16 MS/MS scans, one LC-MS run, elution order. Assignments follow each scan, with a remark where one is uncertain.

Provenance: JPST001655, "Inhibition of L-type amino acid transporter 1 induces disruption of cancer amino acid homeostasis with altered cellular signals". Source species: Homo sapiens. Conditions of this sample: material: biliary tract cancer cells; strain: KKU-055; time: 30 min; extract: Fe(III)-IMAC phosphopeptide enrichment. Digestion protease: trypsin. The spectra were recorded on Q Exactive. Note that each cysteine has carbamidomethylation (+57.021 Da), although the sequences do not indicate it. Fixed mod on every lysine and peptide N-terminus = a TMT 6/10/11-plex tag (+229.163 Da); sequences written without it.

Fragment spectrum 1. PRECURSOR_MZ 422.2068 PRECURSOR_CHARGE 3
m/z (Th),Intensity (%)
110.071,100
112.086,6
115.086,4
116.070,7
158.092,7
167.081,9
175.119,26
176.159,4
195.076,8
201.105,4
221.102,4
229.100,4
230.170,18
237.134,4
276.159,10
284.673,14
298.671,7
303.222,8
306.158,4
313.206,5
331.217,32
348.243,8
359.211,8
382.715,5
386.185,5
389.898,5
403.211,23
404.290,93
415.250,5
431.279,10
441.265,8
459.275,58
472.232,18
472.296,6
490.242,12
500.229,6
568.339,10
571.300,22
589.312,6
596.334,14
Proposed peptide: TQHVS[+79.9663]PMR
Match probability: 0.99
Alternative assignments: none
Bond coverage: 6 of 7; Peptide ends: one end was not made by the enzyme
Ions assigned: 110.071 [immonium H], 112.086 [immonium R-NH3], 158.092 [y1-NH3], 175.119 [y1], 201.105 [internal-PM-CO], 229.100 [internal-PM], 230.170 [cleaved tag], 237.134 [internal-HV], 298.671 [b3++], 303.222 [a1], 306.158 [y2], 331.217 [b1], 382.715 [b5-H3PO4++], 386.185 [y3-NH3], 403.211 [y3], 431.279 [a2], 441.265 [b2-H2O], 459.275 [b2], 472.232 [y4-H3PO4], 568.339 [a3], 571.300 [y5-H3PO4], 596.334 [b3]

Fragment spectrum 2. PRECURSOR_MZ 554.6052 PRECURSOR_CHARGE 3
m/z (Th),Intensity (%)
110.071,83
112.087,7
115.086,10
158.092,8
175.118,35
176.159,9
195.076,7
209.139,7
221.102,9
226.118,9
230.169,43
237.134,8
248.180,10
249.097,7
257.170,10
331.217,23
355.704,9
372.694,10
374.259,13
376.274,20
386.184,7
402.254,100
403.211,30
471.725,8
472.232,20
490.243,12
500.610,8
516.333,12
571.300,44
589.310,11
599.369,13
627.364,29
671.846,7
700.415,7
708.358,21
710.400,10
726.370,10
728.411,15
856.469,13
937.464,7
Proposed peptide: TAPQTQHVS[+79.9663]PMR
Match probability: 0.99
Alternative assignments: none
Bond coverage: 7 of 11; Peptide ends: one end was not made by the enzyme
Ions assigned: 110.071 [immonium H], 112.087 [immonium R-NH3], 158.092 [y1-NH3], 175.118 [y1], 209.139 [internal-HV-CO], 226.118 [internal-PQ], 230.169 [cleaved tag], 237.134 [internal-HV], 331.217 [b1], 374.259 [a2], 386.184 [y3-NH3], 402.254 [b2], 403.211 [y3], 472.232 [y4-H3PO4], 571.300 [y5-H3PO4], 599.369 [a4], 627.364 [b4], 700.415 [a5], 708.358 [y6-H3PO4], 710.400 [b5-H2O], 728.411 [b5], 856.469 [b6], 937.464 [y8-H3PO4]

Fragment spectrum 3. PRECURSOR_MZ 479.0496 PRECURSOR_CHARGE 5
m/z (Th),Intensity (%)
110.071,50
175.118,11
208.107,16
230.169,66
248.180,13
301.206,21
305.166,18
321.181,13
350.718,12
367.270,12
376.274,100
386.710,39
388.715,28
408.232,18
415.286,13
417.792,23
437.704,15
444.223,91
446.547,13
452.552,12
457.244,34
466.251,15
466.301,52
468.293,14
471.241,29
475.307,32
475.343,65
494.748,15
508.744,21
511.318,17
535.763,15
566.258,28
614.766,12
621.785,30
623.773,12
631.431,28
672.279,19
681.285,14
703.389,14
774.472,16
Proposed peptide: RAAEDDEDD[-18.0106]DVDTKK
Match probability: 0.35
Alternative assignments: RAAEDDEDDD[-18.0106]VDTKK 0.25; RAAEDDEDDDVD[-18.0106]TKK 0.15; RAAEDDEDDDVDT[-18.0106]KK 0.05
Ions assigned under the best match: 230.169 [cleaved tag], 367.270 [y2++], 376.274 [y1], 386.710 [b5++], 417.792 [y3++], 444.223 [b6++], 466.301 [y4-H2O++], 475.307 [y4++], 508.744 [b7++], 511.318 [b3-NH3], 566.258 [b8++], 614.766 [b9++], 672.279 [b10++]

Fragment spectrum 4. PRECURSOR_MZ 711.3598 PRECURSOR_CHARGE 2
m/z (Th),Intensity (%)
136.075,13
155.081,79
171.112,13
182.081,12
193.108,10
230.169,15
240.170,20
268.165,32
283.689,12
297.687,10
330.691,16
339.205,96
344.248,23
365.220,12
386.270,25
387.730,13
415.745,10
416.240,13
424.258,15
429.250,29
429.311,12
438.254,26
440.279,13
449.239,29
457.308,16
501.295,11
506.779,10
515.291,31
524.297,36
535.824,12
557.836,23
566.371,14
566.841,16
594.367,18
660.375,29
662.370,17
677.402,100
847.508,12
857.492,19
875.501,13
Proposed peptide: RAHT[+79.9663]PTPGIY
Match probability: 0.99
Alternative assignments: none
Bond coverage: 5 of 9; Peptide ends: one end was not made by the enzyme
Ions assigned: 136.075 [immonium Y], 182.081 [y1], 230.169 [cleaved tag], 268.165 [internal-PGI], 386.270 [b1], 387.730 [b5-H3PO4++], 429.311 [a2], 438.254 [b6-H3PO4++], 440.279 [b2-NH3], 449.239 [y4], 457.308 [b2], 515.291 [b8-H3PO4++], 566.371 [a3], 594.367 [b3], 662.370 [prec-H3PO4++], 677.402 [b4-H3PO4], 875.501 [b6-H3PO4]

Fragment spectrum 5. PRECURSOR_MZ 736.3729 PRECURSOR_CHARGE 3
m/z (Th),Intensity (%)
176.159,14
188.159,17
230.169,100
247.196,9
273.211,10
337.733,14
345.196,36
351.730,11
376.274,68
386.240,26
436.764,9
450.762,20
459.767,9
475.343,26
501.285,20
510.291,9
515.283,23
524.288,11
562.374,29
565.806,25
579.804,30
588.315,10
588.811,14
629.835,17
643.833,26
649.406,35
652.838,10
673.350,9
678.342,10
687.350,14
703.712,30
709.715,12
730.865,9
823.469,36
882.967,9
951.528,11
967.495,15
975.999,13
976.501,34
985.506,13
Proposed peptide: DKS[+79.9663]EEEQSSSSVK
Match probability: 0.99
Alternative assignments: none
Bond coverage: 8 of 12; Peptide ends: one end was not made by the enzyme
Ions assigned: 230.169 [cleaved tag], 345.196 [b1], 351.730 [b2++], 376.274 [y1], 386.240 [b3-H3PO4++], 450.762 [b4-H3PO4++], 475.343 [y2], 515.283 [b5-H3PO4++], 562.374 [y3], 579.804 [b6-H3PO4++], 643.833 [b7-H3PO4++], 649.406 [y4], 687.350 [b8-H3PO4++], 703.712 [prec-H3PO4+++], 730.865 [b9-H3PO4++], 823.469 [y6], 882.967 [y12-H3PO4++], 951.528 [y7]

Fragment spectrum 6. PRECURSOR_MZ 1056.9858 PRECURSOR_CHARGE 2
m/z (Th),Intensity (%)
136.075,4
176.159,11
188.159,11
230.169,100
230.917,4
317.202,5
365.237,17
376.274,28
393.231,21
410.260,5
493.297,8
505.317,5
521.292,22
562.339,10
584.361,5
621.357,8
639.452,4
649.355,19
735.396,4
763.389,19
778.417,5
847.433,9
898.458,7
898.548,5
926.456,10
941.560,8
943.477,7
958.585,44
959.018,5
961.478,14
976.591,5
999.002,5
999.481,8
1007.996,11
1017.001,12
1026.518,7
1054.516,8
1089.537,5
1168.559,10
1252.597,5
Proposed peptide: YQQNYQNS[+79.9663]ESGEK
Match probability: 0.90
Alternative assignments: YQQNYQNSES[+79.9663]GEK 0.10
Bond coverage: 11 of 12; Peptide ends: one end was not made by the enzyme
Ions assigned under the best match: 136.075 [immonium Y], 230.169 [cleaved tag], 365.237 [a1], 376.274 [y1], 393.231 [b1], 493.297 [a2], 505.317 [y2], 521.292 [b2], 562.339 [y3], 621.357 [a3], 649.355 [b3], 735.396 [a4], 763.389 [b4], 778.417 [y5], 847.433 [y6-H3PO4], 898.458 [a5], 926.456 [b5], 961.478 [y7-H3PO4], 1007.996 [prec-H3PO4++], 1026.518 [a6], 1054.516 [b6], 1089.537 [y8-H3PO4], 1168.559 [b7], 1252.597 [y9-H3PO4]

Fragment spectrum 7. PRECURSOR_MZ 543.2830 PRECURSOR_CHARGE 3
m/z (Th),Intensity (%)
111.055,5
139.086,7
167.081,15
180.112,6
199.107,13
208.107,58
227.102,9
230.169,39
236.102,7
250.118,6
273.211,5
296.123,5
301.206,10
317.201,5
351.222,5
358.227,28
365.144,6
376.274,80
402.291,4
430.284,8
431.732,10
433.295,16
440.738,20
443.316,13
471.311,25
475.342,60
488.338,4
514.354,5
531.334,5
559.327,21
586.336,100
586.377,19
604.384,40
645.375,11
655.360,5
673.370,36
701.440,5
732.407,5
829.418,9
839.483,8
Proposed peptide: AGIDSSS[+79.9663]PEVK
Match probability: 0.90
Alternative assignments: AGIDSS[+79.9663]SPEVK 0.10
Bond coverage: 9 of 10; Peptide ends: one end was not made by the enzyme
Ions assigned under the best match: 199.107 [internal-PE-CO], 227.102 [internal-PE], 230.169 [cleaved tag], 273.211 [a1], 301.206 [b1], 351.222 [y4++], 358.227 [b2], 376.274 [y1], 443.316 [a3], 471.311 [b3], 475.342 [y2], 586.336 [b4], 586.377 [y3-H2O], 604.384 [y3], 645.375 [a5], 655.360 [b5-H2O], 673.370 [b5], 701.440 [y4], 829.418 [b7-H3PO4]

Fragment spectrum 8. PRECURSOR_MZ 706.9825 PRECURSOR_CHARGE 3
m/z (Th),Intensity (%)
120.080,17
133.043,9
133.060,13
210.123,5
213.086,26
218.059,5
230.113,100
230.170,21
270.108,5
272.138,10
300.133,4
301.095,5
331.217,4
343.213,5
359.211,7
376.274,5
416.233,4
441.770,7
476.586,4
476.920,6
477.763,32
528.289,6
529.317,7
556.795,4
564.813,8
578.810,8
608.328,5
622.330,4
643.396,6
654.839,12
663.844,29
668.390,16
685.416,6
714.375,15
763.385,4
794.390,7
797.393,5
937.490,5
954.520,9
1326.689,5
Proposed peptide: EGLRPGDTTST[+79.9663]FCGTPN
Match probability: 0.60
Alternative assignments: EGLRPGDTTS[+79.9663]TFCGTPN 0.25; EGLRPGDTTSTFCGT[+79.9663]PN 0.15
Ions assigned under the best match: 120.080 [immonium F], 133.043 [immonium C(cam)], 133.060 [y1], 213.086 [y2-NH3], 218.059 [internal-CG], 230.113 [y2], 230.170 [cleaved tag], 270.108 [internal-PGD], 331.217 [a1], 343.213 [b4++], 359.211 [b1], 416.233 [b2], 477.763 [b7++], 528.289 [b8++], 529.317 [b3], 578.810 [b9++], 622.330 [b10++], 663.844 [b11-H3PO4++], 668.390 [b4-NH3], 685.416 [b4], 937.490 [b7-NH3], 954.520 [b7], 1326.689 [b11-H3PO4]

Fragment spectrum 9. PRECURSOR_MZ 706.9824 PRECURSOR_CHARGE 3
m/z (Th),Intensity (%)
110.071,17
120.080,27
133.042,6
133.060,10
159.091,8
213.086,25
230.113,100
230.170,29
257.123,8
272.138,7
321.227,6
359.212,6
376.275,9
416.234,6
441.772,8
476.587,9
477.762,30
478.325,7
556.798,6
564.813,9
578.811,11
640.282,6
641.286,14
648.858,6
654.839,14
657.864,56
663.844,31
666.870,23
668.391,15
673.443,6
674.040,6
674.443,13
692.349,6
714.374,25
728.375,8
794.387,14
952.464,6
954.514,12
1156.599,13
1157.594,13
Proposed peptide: EGLRPGDTTS[+79.9663]TFCGTPN
Match probability: 0.35
Alternative assignments: EGLRPGDTTST[+79.9663]FCGTPN 0.35; EGLRPGDTTSTFCGT[+79.9663]PN 0.15
Ions assigned under the best match: 120.080 [immonium F], 133.042 [immonium C(cam)], 133.060 [y1], 213.086 [y2-NH3], 230.113 [y2], 230.170 [cleaved tag], 359.212 [b1], 416.234 [b2], 477.762 [b7++], 578.811 [b9++], 663.844 [b11-H3PO4++], 668.391 [b4-NH3], 954.514 [b7], 1156.599 [b9], 1157.594 [b9 isotope]

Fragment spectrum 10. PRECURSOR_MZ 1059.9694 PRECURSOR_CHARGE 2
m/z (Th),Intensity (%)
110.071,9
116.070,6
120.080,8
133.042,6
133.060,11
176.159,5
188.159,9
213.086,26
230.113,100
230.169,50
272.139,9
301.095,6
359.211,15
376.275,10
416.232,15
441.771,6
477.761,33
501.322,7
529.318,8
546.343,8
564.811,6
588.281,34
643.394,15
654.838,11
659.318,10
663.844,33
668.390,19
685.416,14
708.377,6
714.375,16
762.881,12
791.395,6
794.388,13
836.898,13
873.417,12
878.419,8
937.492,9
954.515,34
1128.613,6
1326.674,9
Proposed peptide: EGLRPGDTTST[+79.9663]FCGTPN
Match probability: 0.35
Alternative assignments: EGLRPGDTTS[+79.9663]TFCGTPN 0.30; EGLRPGDTT[+79.9663]STFCGTPN 0.15; EGLRPGDT[+79.9663]TSTFCGTPN 0.10
Ions assigned under the best match: 120.080 [immonium F], 133.042 [immonium C(cam)], 133.060 [y1], 213.086 [y2-NH3], 230.113 [y2], 230.169 [cleaved tag], 359.211 [b1], 416.232 [b2], 501.322 [a3], 529.318 [b3], 663.844 [b11-H3PO4++], 668.390 [b4-NH3], 685.416 [b4], 937.492 [b7-NH3], 954.515 [b7], 1326.674 [b11-H3PO4]

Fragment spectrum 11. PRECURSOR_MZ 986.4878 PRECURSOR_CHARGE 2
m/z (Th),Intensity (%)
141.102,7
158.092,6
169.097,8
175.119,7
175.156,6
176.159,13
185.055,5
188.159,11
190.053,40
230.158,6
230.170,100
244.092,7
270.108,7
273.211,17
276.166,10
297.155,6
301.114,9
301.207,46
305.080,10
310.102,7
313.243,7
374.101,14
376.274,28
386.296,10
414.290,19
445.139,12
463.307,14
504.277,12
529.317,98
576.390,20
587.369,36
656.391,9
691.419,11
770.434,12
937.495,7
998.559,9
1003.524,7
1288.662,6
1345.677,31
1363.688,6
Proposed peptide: AIN[+0.9840]GPTS[+79.9663]ASGDDISK
Match probability: 0.90
Alternative assignments: none
Bond coverage: 7 of 14
Ions assigned: 230.170 [cleaved tag], 270.108 [internal-N[+0.9840]GP], 273.211 [a1], 301.207 [b1], 376.274 [y1], 386.296 [a2], 414.290 [b2], 463.307 [y2], 529.317 [b3], 576.390 [y3], 691.419 [y4], 937.495 [prec-H3PO4++], 1003.524 [y8-H2O], 1288.662 [y11-H3PO4], 1345.677 [y12-H3PO4]

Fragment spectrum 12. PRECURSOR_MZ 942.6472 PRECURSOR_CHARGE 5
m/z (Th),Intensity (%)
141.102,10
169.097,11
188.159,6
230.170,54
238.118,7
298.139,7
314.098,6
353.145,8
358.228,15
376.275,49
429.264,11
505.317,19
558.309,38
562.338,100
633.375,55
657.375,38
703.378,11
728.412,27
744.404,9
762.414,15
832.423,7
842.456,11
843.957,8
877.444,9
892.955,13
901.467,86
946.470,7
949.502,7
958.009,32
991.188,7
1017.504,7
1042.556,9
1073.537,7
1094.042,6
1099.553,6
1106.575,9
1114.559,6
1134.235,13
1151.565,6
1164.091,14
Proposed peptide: QAEVANQETKEDLPAENGETKTEES[+79.9663]PAS[+79.9663]DEAGEK as its M+1 isotope
Match probability: 0.75
Alternative assignments: QAEVANQETKEDLPAENGETKT[+79.9663]EESPAS[+79.9663]DEAGEK as its M+1 isotope 0.10; QAEVANQETKEDLPAENGET[+79.9663]KTEESPAS[+79.9663]DEAGEK as its M+1 isotope 0.10
Ions assigned under the best match: 141.102 [internal-PA-CO], 169.097 [internal-PA], 230.170 [cleaved tag], 298.139 [internal-PAE], 358.228 [b1], 376.275 [y1], 429.264 [b2], 505.317 [y2], 558.309 [b3], 562.338 [y3], 633.375 [y4], 657.375 [b4], 703.378 [internal-TKED], 728.412 [b5], 744.404 [y5-H2O], 762.414 [y5], 842.456 [b6], 843.957 [b11++], 877.444 [y6], 892.955 [b12-NH3++], 901.467 [b12++], 946.470 [y7-H3PO4], 949.502 [b13-NH3++], 958.009 [b13++], 1017.504 [y8-H3PO4], 1099.553 [b8], 1106.575 [b16++], 1114.559 [y9-H3PO4]

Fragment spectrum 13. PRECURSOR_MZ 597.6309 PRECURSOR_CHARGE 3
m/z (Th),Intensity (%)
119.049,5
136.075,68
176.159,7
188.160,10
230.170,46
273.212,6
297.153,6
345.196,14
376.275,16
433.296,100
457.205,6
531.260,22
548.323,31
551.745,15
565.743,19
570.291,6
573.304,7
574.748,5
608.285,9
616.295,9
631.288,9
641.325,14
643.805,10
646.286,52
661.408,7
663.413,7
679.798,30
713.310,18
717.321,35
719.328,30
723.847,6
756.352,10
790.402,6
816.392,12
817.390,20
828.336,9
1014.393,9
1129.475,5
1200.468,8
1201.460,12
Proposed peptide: DADDAVYELDGK plus a sodium ion in place of a proton (+21.982 Da), site not determined
Match probability: 0.90
Alternative assignments: none
Ions assigned: 136.075 [immonium Y], 230.170 [cleaved tag], 345.196 [b1], 376.275 [y1], 433.296 [y2], 531.260 [b3], 548.323 [y3], 573.304 [y8++], 646.286 [b4], 661.408 [y4], 717.321 [b5], 723.847 [y11++], 816.392 [b6]

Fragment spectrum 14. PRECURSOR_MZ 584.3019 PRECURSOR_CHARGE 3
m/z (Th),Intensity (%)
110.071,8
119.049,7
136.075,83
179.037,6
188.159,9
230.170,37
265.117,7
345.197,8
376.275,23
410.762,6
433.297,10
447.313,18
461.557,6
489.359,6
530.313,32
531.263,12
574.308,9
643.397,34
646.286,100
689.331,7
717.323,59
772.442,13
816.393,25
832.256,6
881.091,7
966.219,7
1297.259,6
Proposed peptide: DADDAVYELD[-18.0106]GK
Match probability: 0.90
Alternative assignments: none
Bond coverage: 10 of 11
Ions assigned: 136.075 [immonium Y], 230.170 [cleaved tag], 345.197 [b1], 376.275 [y1], 433.297 [y2], 530.313 [y3], 531.263 [b3], 643.397 [y4], 646.286 [b4], 689.331 [a5], 717.323 [b5], 772.442 [y5], 816.393 [b6]

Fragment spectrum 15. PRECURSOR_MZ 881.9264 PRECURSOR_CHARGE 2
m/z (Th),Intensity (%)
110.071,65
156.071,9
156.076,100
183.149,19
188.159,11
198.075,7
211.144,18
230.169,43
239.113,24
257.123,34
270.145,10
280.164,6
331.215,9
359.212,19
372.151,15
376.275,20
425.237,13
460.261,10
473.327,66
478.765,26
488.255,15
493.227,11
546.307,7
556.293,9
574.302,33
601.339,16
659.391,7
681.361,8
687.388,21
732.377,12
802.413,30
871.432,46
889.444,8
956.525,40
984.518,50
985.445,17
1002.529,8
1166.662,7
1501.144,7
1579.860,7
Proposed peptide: ETNLDS[+79.9663]LPLVDTH
Match probability: 0.98
Alternative assignments: none
Bond coverage: 9 of 12; Peptide ends: one end was not made by the enzyme
Ions assigned: 110.071 [immonium H], 156.076 [y1], 183.149 [internal-LP-CO], 211.144 [internal-LP], 230.169 [cleaved tag], 239.113 [y2-H2O], 257.123 [y2], 331.215 [a1], 359.212 [b1], 372.151 [y3], 425.237 [internal-PLVD], 460.261 [b2], 546.307 [a3], 556.293 [b3-H2O], 574.302 [b3], 659.391 [a4], 681.361 [y6], 687.388 [b4], 802.413 [b5], 871.432 [b6-H3PO4], 984.518 [b7-H3PO4]

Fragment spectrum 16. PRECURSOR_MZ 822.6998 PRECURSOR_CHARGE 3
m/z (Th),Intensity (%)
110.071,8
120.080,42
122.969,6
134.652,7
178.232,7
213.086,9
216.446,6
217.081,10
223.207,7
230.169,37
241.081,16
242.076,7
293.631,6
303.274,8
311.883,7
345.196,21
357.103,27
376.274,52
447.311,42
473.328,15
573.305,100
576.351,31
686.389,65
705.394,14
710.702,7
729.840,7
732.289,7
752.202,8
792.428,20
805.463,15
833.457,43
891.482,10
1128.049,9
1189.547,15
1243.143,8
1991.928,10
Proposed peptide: DIDLFGS[+79.9663]DDEEESEEAK
Match probability: 0.99
Alternative assignments: none
Bond coverage: 9 of 16; Peptide ends: one end was not made by the enzyme
Ions assigned: 120.080 [immonium F], 217.081 [internal-ES], 230.169 [cleaved tag], 345.196 [b1], 376.274 [y1], 447.311 [y2], 573.305 [b3], 576.351 [y3], 686.389 [b4], 705.394 [y4], 792.428 [y5], 805.463 [a5], 833.457 [b5], 1189.547 [b9-H3PO4]